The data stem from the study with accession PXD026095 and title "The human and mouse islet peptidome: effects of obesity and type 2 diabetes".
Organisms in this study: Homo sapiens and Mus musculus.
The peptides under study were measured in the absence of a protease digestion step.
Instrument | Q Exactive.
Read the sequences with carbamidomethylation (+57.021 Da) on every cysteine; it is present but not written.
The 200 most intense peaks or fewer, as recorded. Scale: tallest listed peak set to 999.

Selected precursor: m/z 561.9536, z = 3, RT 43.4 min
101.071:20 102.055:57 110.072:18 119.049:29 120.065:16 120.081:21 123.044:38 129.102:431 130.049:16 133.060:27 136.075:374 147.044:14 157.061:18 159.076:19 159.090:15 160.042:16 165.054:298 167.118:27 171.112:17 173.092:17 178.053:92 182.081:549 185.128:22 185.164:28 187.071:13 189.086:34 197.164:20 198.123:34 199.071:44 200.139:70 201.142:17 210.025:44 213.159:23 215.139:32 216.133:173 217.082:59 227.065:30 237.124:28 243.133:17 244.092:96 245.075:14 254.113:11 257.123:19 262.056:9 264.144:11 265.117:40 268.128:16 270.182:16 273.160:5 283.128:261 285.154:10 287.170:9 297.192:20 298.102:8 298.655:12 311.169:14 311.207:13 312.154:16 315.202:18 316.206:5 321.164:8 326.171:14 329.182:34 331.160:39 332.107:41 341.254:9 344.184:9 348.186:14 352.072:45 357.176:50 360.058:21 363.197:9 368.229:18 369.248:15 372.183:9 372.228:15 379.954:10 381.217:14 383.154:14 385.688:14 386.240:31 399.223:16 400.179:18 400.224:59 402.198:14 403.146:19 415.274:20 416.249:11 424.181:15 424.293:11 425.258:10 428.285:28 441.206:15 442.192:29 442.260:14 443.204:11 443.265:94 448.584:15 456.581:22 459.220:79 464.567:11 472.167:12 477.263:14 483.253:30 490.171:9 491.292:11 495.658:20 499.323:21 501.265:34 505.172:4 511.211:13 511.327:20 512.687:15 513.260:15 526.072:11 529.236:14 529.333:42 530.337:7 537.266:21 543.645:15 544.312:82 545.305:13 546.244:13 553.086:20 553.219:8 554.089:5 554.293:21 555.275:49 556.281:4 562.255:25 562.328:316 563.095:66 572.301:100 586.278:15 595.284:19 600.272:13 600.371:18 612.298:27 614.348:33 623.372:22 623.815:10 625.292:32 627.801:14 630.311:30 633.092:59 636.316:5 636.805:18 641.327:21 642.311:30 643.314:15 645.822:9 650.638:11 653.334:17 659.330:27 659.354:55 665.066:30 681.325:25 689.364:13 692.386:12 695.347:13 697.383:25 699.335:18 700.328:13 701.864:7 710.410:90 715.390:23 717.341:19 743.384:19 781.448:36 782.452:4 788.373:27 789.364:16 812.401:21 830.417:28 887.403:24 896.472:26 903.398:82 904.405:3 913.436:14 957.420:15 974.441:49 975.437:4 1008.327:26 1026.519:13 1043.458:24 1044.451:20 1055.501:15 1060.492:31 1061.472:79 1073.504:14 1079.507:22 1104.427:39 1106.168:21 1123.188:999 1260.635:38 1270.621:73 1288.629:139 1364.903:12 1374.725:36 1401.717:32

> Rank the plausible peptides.
SKDQLSEDASKVITY
Confidence: 98%
Other candidates: nothing close

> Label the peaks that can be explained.
101.07 Q immonium, 102.06 E immonium, 136.08 Y immonium, 182.08 y1, 198.12 b2-H2O, 216.13 b2, 265.12 y2-H2O, 283.13 y2, 287.17 int ASK, 297.19 int SKV-H2O, 311.17 int QLS-H2O, 315.20 int SKV, 316.21 int SKV+i, 321.16 b6-H2O^2, 329.18 int QLS, 331.16 b3, 332.11 int SED, 341.25 int KVI, 357.18 int DQL, 372.18 int KDQ, 385.69 b7-H2O^2, 386.24 int ASKV, 402.20 int DASK, 403.15 int SEDA, 428.29 int SKVI, 441.21 b4-H2O, 442.19 b4-NH3, 443.20 b8-H2O^2, 459.22 b4, 477.26 y4-H2O, 513.26 y9^2, 554.29 b5-H2O, 555.28 b5-NH3, 556.28 b5-NH3+i, 572.30 b5, 586.28 b11-H2O^2, 595.28 b11^2, 623.37 y5, 636.32 b12-NH3^2, 641.33 b6-H2O, 642.31 b6-NH3, 643.31 b6-NH3+i, 659.33 b6, 692.39 y6-H2O, 710.41 y6, 743.38 b14-NH3^2, 781.45 y7, 782.45 y7+i, 788.37 b7, 896.47 y8, 903.40 b8, 904.41 b8+i, 957.42 b9-NH3, 974.44 b9, 975.44 b9+i, 1043.46 b10-H2O, 1061.47 b10, 1260.64 a12, 1270.62 b12-H2O, 1288.63 b12, 1401.72 b13

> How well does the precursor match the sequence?
That is an error of +1.6 ppm, since the calculated m/z is 561.9527.

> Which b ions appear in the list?
b2, b3, b4, b5, b6, b7, b8, b9, b10, b11, b12 and b13.

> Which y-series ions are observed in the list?
y1, y2, y5, y6, y7, y8 and y9.

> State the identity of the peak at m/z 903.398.
m/z 903.398: b8, the first 8 residues (SKDQLSED), charge 1+.